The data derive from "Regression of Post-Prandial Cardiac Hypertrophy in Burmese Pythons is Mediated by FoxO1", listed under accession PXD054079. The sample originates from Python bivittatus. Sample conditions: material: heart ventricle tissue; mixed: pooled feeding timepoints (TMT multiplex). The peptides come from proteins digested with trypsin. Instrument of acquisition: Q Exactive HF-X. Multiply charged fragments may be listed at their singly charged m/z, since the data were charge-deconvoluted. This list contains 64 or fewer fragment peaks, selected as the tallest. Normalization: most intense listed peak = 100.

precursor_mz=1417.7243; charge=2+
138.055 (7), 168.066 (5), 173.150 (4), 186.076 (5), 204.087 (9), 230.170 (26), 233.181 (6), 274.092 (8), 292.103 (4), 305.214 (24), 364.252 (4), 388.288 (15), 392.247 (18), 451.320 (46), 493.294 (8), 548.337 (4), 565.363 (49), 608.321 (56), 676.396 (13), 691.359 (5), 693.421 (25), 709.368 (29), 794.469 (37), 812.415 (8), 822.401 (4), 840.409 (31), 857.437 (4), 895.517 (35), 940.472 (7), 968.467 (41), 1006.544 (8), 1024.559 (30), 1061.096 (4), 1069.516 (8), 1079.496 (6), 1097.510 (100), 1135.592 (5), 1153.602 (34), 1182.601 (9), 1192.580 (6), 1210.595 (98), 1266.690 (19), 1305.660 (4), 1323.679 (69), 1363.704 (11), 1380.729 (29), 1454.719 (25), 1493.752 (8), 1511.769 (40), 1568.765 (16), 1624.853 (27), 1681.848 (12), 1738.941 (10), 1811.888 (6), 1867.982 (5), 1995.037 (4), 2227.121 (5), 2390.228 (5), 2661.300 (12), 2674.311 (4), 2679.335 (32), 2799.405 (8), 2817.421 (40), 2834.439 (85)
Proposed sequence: [TMTpro]-STDTMQEIIMNLEETTQNK[TMTpro] - 99%
Mods: a TMTpro tag on the N-terminus and a TMTpro tag on K19 | Formula: C106[13C]14H202N26[15N]4O43S2 | Calculated monoisotopic mass: 2833.4335 Da | Taxon: Python bivittatus | Observed mass: 2833.434 Da | Order not fixed by the main ion series: none
Marked peaks: 1097.510 b7 | 1210.595 b8 | 2834.439 precursor | 1323.679 b9 | 608.321 b3 | 565.363 y2 | 451.320 y1 | 968.467 b6 | 1511.769 y10 | 794.469 y4 | 895.517 y5 | 1153.602 y7 | 840.409 b5 | 1024.559 y6 | 1380.729 y9 | 709.368 b4 | 1624.853 y11 | 1454.719 b10 | 693.421 y3 | 305.214 tag ion | 1266.690 y8 | 392.247 b1 | 1568.765 b11 | 676.396 y3-NH3 | 1681.848 b12 | 1363.704 y9-NH3 | 1182.601 a8 | 1069.516 a7 | 1006.544 y6-H2O | 1493.752 y10-H2O | 812.415 a5 | 493.294 b2 | 940.472 a6 | 1192.580 b8-H2O | 1079.496 b7-H2O | 1135.592 y7-H2O | 2227.121 y16 | 691.359 b4-H2O | 822.401 b5-H2O | 1305.660 b9-H2O | 548.337 y2-NH3 | 364.252 a1 | 1995.037 y14